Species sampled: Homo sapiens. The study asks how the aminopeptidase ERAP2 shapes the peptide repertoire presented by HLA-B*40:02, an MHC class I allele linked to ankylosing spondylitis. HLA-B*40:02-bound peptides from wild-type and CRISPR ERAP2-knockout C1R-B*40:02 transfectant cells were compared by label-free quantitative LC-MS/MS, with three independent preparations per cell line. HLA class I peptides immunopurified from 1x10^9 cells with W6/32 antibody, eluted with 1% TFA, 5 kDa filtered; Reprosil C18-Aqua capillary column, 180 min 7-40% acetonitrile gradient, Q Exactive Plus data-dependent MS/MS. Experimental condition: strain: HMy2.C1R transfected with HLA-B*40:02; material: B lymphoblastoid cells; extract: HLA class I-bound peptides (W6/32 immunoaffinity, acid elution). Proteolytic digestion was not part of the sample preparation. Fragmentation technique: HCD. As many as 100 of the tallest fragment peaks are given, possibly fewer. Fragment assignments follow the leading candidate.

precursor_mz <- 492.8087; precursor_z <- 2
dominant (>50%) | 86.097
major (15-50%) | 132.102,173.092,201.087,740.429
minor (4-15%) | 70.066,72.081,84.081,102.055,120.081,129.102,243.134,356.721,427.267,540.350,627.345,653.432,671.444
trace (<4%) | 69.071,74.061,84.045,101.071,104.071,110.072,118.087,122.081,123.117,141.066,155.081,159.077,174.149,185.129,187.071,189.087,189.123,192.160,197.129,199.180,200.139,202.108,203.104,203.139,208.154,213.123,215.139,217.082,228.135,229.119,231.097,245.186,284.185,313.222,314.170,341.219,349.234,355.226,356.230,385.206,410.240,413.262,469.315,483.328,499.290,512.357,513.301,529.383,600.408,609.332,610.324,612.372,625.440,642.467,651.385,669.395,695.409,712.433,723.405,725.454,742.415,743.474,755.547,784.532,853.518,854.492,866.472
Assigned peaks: 84.045 -> E-H2O immonium | 84.081 -> K-NH3 immonium | 86.097 -> L/I immonium | 102.055 -> E immonium | 132.102 -> y1 | 173.092 -> a2 | 185.129 -> internal IA | 200.139 -> internal AK | 201.087 -> b2 | 215.139 -> internal EI-CO | 228.135 -> internal NL | 243.134 -> internal EI | 245.186 -> y2 | 313.222 -> internal IAK | 314.170 -> b3 | 341.219 -> internal NLI | 356.230 -> internal KNL | 385.206 -> b4 | 427.267 -> internal IAKN | 469.315 -> internal KNLI | 513.301 -> b5 | 600.408 -> y5 | 609.332 -> b6-H2O | 610.324 -> b6-NH3 | 627.345 -> b6 | 671.444 -> y6 | 712.433 -> a7 | 723.405 -> b7-NH3 | 740.429 -> b7 | 784.532 -> y7 | 853.518 -> b8
Ranked matches:
1. AEIAKNLIL (confident)
Modifications: none; Molecular formula: C45H81N11O13; Monoisotopic mass: 983.6015 Da; Error: +1.3 ppm; Intensity explained: 66%; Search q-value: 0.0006; Precursor neutral mass: 983.603 Da; Residues the ladder does not order: A1-E2